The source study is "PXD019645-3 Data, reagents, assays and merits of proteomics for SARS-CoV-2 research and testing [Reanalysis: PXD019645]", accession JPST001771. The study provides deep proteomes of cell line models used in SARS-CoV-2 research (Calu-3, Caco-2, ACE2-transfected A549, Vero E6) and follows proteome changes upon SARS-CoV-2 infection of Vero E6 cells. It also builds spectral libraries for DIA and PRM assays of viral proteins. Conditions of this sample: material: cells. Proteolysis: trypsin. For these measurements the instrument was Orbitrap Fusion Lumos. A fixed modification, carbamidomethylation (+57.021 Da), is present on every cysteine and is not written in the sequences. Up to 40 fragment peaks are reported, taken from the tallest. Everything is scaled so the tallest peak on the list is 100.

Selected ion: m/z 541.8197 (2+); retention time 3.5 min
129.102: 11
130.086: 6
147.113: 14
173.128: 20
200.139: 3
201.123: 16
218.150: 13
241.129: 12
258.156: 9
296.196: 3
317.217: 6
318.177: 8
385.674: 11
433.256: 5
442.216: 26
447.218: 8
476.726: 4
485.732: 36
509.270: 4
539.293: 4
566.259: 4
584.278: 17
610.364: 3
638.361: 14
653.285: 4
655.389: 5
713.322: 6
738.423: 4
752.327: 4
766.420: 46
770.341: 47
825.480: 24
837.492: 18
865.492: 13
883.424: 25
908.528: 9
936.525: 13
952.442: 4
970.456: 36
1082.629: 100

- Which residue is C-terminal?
  Residue: lysine (K).

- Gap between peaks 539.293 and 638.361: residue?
  The residue mass of valine (V) is 99.068, which matches the gap of 99.068.

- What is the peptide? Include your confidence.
  TRPPSVQVAK 99%

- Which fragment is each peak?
  147.113 y1, 218.150 y2, 317.217 y3, 825.480 y8, 258.156 b2, 539.293 b5, 638.361 b6, 766.420 b7, 865.492 b8, 936.525 b9, 129.102 y1-H2O, 130.086 y1-NH3, 200.139 y2-H2O, 201.123 y2-NH3, 241.129 b2-NH3, 610.364 a6, 738.423 a7, 837.492 a8, 908.528 a9, 1082.629 precursor, 509.270 int(PPSVQ)